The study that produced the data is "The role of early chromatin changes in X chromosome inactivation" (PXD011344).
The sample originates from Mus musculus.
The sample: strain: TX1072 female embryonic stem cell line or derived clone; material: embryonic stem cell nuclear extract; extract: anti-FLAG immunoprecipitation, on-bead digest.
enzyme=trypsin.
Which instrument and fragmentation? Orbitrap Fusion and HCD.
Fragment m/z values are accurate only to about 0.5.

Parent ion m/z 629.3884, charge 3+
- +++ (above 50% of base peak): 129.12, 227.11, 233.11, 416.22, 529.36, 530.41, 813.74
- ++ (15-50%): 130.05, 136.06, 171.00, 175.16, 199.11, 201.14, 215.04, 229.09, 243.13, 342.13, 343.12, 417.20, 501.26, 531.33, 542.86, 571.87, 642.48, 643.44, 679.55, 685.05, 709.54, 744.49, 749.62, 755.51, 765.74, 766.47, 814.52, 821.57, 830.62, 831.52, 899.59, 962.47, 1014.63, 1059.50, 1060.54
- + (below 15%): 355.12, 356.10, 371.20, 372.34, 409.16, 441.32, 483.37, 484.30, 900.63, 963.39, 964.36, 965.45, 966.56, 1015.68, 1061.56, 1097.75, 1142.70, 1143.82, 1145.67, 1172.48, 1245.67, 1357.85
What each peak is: y1 at 175.16, a2 at 233.11, b2-H2O at 243.13, b3-H2O at 371.20, y4 at 416.22, y4 iso1 at 417.20, y9-H2O^2 at 441.32, b4-NH3 at 501.26, y5 at 529.36, y15^3 at 542.86, y11^2 at 571.87, y6 at 642.48, y6 iso1 at 643.44, b12^2 at 679.55, y13^2 at 685.05, b6 at 744.49, y14^2 at 749.62, y7 at 755.51, y15^2 at 813.74, y9 at 899.59, y9 iso1 at 900.63, y10 at 1014.63, y10 iso1 at 1015.68, y11 at 1142.70, y11 iso1 at 1143.82, b12 at 1357.85
Likeliest peptide: FIKELLKDGSLLIGALR
Estimated probability: 0.99
Not ruled out: none found
Modified residues: none | Calculated mass: 1885.1401 Da | Precursor mass error: +1.7 ppm | Taxon: Mus musculus | Stretches of unproven order: F1-I2, G9-S10, G14-L16